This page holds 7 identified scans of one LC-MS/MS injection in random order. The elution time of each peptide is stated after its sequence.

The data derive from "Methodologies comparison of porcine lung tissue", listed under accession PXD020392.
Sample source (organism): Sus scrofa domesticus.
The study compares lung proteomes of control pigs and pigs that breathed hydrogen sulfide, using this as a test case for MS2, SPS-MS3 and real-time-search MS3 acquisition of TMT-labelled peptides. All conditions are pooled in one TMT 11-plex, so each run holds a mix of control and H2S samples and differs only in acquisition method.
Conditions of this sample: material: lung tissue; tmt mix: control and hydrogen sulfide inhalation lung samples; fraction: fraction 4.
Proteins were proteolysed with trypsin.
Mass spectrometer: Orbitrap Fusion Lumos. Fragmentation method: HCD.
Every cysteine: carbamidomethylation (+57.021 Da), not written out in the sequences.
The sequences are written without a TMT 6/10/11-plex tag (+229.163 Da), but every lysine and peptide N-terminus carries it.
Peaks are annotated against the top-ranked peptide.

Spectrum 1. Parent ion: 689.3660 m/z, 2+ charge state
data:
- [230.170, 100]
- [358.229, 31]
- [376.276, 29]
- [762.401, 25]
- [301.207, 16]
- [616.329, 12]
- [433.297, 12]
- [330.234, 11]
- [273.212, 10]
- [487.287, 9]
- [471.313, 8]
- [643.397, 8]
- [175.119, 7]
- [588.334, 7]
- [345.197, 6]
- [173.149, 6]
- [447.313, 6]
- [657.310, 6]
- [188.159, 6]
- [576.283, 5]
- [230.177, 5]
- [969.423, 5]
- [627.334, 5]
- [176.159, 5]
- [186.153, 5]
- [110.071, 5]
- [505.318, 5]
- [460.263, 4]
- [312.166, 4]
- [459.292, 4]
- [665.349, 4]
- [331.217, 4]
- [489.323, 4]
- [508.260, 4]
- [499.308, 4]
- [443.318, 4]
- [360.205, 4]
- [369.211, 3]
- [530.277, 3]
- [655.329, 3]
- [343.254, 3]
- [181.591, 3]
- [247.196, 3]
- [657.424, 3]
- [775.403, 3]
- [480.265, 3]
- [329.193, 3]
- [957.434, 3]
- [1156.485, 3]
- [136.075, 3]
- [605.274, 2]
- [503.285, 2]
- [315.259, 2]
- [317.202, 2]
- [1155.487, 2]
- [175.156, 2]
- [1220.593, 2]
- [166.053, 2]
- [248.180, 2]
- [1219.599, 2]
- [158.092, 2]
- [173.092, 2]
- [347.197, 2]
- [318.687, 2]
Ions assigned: 376.276 (y1 +K), 505.318 (y2 +E), 665.349 (y3 +C), 762.401 (y4 +P), 301.207 (b1 +A), 487.287 (b2 +W), 616.329 (b3 +E), 273.212 (a1), 459.292 (a2), 588.334 (a3), 230.170 (intact tag)
Possible identities:
- AWEPCEK (0.99)
RT: 86.3 min

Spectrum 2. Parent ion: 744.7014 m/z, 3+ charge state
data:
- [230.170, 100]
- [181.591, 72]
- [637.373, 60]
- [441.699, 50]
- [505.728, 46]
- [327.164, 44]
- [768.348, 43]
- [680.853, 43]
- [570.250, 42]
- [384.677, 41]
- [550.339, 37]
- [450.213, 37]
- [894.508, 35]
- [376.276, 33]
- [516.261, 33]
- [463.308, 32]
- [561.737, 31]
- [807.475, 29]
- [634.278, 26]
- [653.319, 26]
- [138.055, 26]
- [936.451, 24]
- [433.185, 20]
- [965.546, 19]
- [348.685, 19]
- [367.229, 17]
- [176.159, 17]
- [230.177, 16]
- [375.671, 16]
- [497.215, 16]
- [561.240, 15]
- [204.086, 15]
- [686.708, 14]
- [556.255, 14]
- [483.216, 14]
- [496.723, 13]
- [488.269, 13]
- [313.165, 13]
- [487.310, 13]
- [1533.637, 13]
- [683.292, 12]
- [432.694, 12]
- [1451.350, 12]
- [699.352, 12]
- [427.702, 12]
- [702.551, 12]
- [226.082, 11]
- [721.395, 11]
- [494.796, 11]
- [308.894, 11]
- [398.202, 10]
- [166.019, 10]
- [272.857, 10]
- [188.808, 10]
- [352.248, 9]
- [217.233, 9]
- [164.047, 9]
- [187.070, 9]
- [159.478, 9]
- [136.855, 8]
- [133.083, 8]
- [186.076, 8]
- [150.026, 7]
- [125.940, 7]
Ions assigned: 376.276 (y1 +K), 463.308 (y2 +S), 550.339 (y3 +S), 637.373 (y4 +S), 807.475 (y6 +GI), 894.508 (y7 +S), 965.546 (y8 +A), 516.261 (b3 +DGN), 653.319 (b4 +H), 327.164 (b4^2+), 768.348 (b5 +D), 384.677 (b5^2+), 441.699 (b6^2+ +N), 505.728 (b7^2+ +Q), 570.250 (b8^2+ +E), 634.278 (b9^2+ +Q), 375.671 (b5-H2O^2+), 432.694 (b6-H2O^2+), 433.185 (b6-NH3^2+), 496.723 (b7-H2O^2+), 497.215 (b7-NH3^2+), 561.240 (b8-H2O^2+), 561.737 (b8-NH3^2+), 488.269 (a3), 230.170 (intact tag)
Possible identities:
- DGNHDNQEQASGISSSK (0.99)
RT: 48.9 min

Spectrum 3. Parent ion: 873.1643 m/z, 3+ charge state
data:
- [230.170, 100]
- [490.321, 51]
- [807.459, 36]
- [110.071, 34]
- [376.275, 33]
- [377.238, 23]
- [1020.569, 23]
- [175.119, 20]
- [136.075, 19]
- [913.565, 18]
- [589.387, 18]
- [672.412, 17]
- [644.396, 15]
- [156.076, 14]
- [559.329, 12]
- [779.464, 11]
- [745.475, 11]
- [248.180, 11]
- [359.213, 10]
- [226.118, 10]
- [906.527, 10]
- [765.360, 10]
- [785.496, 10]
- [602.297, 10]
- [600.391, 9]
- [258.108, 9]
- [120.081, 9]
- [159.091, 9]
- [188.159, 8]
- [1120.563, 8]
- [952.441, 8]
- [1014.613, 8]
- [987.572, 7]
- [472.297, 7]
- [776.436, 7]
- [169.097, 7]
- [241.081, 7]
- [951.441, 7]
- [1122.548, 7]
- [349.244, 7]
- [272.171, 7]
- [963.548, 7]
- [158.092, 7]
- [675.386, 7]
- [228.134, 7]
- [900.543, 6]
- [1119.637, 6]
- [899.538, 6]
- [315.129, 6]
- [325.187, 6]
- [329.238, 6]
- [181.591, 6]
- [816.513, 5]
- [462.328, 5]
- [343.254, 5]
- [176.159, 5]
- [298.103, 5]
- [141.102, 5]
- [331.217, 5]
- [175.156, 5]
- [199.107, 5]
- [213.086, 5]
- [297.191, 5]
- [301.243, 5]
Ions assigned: 376.275 (y1 +K), 589.387 (y3 +VN), 745.475 (y5 +GV), 816.513 (y6 +A), 913.565 (y7 +P), 1014.613 (y8 +T), 377.238 (b1 +F), 490.321 (b2 +L), 644.396 (b4 +PG), 807.459 (b5 +Y), 906.527 (b6 +V), 963.548 (b7 +G), 1020.569 (b8 +G), 1119.637 (b9 +V), 349.244 (a1), 462.328 (a2), 779.464 (a5), 226.118 (internal PAG), 228.134 (internal GAV), 258.108 (internal EGA), 315.129 (internal QEG), 325.187 (internal PAGV), 120.081 (imm. F), 136.075 (imm. Y), 230.170 (intact tag)
Possible identities:
- FLPGYVGGVQEGAVTPAGVVNK (0.99)
Apparently also in the isolation window: EISLLNSIHENFSQAMASPAAR (3+), giving 175.119 (y1), 472.297 (b2), 559.329 (b3), 672.412 (b4), 785.496 (b5), 899.538 (b6)
RT: 146.3 min

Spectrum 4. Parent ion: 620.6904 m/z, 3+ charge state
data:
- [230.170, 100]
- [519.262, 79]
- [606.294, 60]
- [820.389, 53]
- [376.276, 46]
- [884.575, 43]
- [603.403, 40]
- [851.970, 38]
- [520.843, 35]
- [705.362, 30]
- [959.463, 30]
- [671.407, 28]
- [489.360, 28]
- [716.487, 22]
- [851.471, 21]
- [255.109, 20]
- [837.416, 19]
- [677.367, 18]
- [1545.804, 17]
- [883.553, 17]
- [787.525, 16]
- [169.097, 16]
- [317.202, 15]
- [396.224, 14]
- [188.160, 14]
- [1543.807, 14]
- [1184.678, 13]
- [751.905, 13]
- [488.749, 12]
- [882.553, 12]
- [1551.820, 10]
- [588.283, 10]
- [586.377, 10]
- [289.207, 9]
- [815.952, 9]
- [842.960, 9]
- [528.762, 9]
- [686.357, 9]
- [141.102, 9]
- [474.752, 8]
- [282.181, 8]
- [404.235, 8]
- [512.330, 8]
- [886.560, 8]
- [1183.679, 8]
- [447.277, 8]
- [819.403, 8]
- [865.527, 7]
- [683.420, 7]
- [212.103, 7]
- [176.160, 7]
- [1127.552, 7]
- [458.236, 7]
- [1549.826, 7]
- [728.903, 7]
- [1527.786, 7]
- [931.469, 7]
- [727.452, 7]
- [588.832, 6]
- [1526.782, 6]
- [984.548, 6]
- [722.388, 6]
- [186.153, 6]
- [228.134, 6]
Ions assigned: 376.276 (y1 +K), 489.360 (y2 +L), 603.403 (y3 +N), 716.487 (y4 +L), 787.525 (y5 +A), 884.575 (y6 +P), 520.843 (y7^2+ +R), 671.407 (y10^2+ +SVD), 317.202 (b1 +S), 404.235 (b2 +S), 519.262 (b3 +D), 606.294 (b4 +S), 705.362 (b5 +V), 820.389 (b6 +D), 488.749 (b7^2+ +R), 686.357 (b11^2+), 586.377 (y3-NH3), 512.330 (y7-NH3^2+), 588.283 (b4-H2O), 959.463 (b7-NH3), 528.762 (b8-NH3^2+), 1127.552 (b9-NH3), 289.207 (a1), 677.367 (a5), 141.102 (internal PA-CO), 169.097 (internal PA), 228.134 (internal LN), 282.181 (internal PAL), 396.224 (internal PALN), 458.236 (internal SVDR), 230.170 (intact tag)
Possible identities:
- SSDSVDRPALNLK (0.99)
RT: 85.3 min

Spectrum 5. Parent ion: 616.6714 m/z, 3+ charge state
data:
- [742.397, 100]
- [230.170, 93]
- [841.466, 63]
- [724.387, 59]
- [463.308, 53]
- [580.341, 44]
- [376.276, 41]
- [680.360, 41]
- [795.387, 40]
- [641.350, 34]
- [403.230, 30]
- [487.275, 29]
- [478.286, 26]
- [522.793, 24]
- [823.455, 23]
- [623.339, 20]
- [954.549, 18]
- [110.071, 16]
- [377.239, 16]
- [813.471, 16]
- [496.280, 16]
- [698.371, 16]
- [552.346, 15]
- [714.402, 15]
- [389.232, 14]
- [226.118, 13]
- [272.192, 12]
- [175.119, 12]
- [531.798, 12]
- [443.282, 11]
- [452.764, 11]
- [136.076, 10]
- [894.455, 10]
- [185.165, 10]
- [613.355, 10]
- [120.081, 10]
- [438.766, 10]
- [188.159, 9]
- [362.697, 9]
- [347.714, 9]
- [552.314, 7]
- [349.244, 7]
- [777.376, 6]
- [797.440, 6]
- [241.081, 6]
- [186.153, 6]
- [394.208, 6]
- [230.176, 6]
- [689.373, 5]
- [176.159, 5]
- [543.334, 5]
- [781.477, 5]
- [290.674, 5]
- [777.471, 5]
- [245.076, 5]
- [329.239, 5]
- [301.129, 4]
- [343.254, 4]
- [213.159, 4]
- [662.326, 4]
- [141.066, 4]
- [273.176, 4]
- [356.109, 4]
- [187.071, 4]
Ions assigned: 376.276 (y1 +K), 463.308 (y2 +S), 623.339 (y3 +C), 680.360 (y4 +G), 795.387 (y5 +D), 894.455 (y6 +V), 377.239 (b1 +F), 478.286 (b2 +T), 641.350 (b3 +Y), 742.397 (b4 +T), 841.466 (b5 +V), 954.549 (b6 +L), 777.376 (y5-H2O), 724.387 (b4-H2O), 823.455 (b5-H2O), 349.244 (a1), 613.355 (a3), 714.402 (a4), 813.471 (a5), 185.165 (internal VL-CO), 213.159 (internal VL), 120.081 (imm. F), 136.076 (imm. Y), 230.170 (intact tag)
Possible identities:
- FTYTVLVDGCSK (0.99)
RT: 134.1 min

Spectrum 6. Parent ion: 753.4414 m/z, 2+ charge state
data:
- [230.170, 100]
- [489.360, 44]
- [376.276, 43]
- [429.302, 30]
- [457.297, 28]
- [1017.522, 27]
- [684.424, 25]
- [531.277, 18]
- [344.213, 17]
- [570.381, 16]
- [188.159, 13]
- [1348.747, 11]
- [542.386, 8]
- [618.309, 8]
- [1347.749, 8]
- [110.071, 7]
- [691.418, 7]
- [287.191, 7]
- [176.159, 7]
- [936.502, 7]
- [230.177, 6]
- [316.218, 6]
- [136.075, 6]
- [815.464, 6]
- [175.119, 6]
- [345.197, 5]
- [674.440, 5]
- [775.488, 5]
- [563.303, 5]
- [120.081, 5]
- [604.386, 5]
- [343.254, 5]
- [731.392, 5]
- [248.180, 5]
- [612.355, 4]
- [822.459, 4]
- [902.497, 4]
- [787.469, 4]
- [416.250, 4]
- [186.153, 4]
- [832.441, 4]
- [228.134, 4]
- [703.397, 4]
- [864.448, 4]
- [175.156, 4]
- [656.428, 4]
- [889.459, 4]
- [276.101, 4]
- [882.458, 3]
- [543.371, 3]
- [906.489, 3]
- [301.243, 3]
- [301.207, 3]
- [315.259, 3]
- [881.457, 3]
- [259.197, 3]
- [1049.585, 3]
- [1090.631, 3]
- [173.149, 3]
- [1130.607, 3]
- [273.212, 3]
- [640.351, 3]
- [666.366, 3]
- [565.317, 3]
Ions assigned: 376.276 (y1 +K), 489.360 (y2 +L), 604.386 (y3 +D), 691.418 (y4 +S), 822.459 (y5 +M), 936.502 (y6 +N), 1049.585 (y7 +L), 287.191 (b1 +G), 344.213 (b2 +G), 457.297 (b3 +L), 570.381 (b4 +L), 684.424 (b5 +N), 815.464 (b6 +M), 902.497 (b7 +S), 1017.522 (b8 +D), 1130.607 (b9 +L), 259.197 (a1), 316.218 (a2), 429.302 (a3), 542.386 (a4), 656.428 (a5), 787.469 (a6), 228.134 (internal LN), 230.170 (intact tag)
Possible identities:
- GGLLNMSDLK (0.99)
RT: 129.3 min

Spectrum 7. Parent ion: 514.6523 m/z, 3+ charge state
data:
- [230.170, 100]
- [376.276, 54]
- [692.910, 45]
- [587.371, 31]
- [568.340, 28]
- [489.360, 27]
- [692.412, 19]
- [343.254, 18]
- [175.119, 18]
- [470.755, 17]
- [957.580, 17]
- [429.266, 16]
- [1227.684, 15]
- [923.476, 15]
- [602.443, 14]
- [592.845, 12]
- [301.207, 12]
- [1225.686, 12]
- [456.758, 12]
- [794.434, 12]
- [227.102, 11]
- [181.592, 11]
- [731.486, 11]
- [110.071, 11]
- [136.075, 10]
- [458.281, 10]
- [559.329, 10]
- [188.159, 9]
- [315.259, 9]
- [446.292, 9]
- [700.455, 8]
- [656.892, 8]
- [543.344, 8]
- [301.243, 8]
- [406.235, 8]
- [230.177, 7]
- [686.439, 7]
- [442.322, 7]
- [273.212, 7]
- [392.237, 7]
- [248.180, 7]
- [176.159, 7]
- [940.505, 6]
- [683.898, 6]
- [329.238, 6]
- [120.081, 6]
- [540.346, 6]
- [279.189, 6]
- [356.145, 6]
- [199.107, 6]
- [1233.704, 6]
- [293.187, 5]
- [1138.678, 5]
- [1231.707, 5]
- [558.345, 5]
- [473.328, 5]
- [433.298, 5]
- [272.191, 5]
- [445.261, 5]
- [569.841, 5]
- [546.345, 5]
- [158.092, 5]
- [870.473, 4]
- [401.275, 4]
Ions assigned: 376.276 (y1 +K), 489.360 (y2 +L), 602.443 (y3 +L), 731.486 (y4 +E), 957.580 (y6 +PE), 301.207 (b1 +A), 429.266 (b2 +Q), 293.187 (b3^2+ +R), 406.235 (b5^2+ +PE), 940.505 (b6 +E), 470.755 (b6^2+), 568.340 (b3-NH3), 794.434 (b5-NH3), 923.476 (b6-NH3), 273.212 (a1), 401.275 (a2), 356.145 (internal PEE), 230.170 (intact tag)
Possible identities:
- AQRPEELLK (0.99)
RT: 76.2 min